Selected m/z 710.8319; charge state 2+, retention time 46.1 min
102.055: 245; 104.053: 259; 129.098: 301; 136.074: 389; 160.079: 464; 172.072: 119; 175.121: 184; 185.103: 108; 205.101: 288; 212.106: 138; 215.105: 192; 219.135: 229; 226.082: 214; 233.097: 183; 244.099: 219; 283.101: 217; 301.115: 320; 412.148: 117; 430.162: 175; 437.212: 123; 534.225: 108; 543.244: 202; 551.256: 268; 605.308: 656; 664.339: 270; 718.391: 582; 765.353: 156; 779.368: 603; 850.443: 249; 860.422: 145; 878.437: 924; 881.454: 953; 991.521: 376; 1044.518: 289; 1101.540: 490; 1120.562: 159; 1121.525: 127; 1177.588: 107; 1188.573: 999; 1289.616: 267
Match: MTSGYYLGEIMR
Confidence: 99%
Modified residues: none | Chemical formula: C62H97N15O19S2 | Calculated mass: 1419.6527 Da | Mass error: -2.4 ppm | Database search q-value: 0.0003 | Stretches of unproven order: G8-M11
Fragment annotation: immonium E at 102.055, immonium M at 104.053, immonium Y at 136.074, y1 at 175.121, a2 at 205.101, b2 at 233.097, y5 at 605.308, y6 at 718.391, y7 at 881.454, y8 at 1044.518, y9 at 1101.540, y10 at 1188.573, y11 at 1289.616

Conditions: Proteins were proteolysed with trypsin.